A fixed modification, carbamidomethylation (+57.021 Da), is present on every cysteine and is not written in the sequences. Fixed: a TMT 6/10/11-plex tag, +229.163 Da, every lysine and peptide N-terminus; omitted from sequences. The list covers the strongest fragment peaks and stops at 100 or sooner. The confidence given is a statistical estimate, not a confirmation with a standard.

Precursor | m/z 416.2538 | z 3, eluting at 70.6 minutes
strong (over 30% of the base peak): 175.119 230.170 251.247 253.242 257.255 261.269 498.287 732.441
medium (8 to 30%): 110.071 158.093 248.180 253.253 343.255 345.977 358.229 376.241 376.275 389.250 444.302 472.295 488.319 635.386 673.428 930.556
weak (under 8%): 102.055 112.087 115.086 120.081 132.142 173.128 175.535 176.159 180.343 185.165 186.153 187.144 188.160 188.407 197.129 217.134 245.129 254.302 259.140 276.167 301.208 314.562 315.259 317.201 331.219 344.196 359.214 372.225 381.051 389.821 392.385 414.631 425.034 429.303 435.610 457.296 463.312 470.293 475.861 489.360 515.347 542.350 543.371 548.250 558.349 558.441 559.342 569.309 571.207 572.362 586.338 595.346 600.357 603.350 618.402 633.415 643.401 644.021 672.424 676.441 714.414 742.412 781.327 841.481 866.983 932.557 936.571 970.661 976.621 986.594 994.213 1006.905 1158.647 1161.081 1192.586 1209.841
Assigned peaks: 175.119 [y1], 276.167 [y2], 389.250 [y3], 488.319 [y4], 635.386 [y5], 732.441 [y6], 359.214 [b1], 158.093 [y1-NH3], 259.140 [y2-NH3], 372.225 [y3-NH3], 498.287 [b2-NH3], 595.346 [b3-NH3], 742.412 [b4-NH3], 841.481 [b5-NH3], 331.219 [a1], 344.196 [PFV internal], 102.055 [imm. E], 112.087 [imm. R-NH3], 120.081 [imm. F], 230.170 [cleaved tag]
Best match: ERPFVLTR (confidence 99%)
Calculated monoisotopic mass: 1245.7396 Da
Bond coverage: 7 of 7
Protein match: Neutral alpha-glucosidase AB (MGAL_10B088361, A0A8B6E2Z9)
Position in protein: 590-597
Neutral mass: 1245.740 Da
Residues the ladder does not order: none

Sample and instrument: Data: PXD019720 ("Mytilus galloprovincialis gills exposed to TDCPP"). The sample material stems from Mytilus galloprovincialis. The sample: run type: fraction series; material: gills; mixed conditions: control, solvent control (acetone) and TDCPP 10 µg/L at 7 and 28 days; extract: high pH reversed-phase peptide fraction; fraction: fraction 6. The proteins had been digested by trypsin. The spectra were recorded on LTQ Orbitrap Elite.